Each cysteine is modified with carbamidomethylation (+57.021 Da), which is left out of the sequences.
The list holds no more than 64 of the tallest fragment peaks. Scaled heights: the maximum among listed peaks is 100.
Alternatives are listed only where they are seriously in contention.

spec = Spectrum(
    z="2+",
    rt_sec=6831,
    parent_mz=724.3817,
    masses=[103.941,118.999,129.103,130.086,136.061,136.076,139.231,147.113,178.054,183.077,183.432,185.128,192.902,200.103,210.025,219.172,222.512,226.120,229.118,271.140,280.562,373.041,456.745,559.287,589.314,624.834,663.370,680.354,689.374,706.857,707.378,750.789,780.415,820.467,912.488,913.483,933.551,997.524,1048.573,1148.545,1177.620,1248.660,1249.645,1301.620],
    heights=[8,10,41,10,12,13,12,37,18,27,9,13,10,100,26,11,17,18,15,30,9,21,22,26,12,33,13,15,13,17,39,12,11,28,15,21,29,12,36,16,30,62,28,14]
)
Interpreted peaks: y1 at 147.113; y5 at 707.378; y6 at 820.467; y7 at 933.551; y8 at 1048.573; y9 at 1177.620; y9 2+ at 589.314; y10 at 1248.660; y10 2+ at 624.834; b2 at 200.103; b3 at 271.140; y1-H2O at 129.103; y1-NH3 at 130.086; y5-H2O at 689.374; y11-NH3 2+ at 680.354; b2-NH3 at 183.077; int(DL) at 229.118
Leading candidate: AQAEDLIQRFEK (confidence 0.99)
Chemical formula: C63H102N18O21
Intensity explained: 57%
Bonds covered: 7 of 11
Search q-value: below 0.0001
Measured neutral mass: 1446.749 Da

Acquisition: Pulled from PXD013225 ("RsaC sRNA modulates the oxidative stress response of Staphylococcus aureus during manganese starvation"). This sample is of Staphylococcus aureus origin. Conditions of this sample: material: cytoplasmic proteins; method: label-free nanoLC-MS/MS. Digestion was done with trypsin.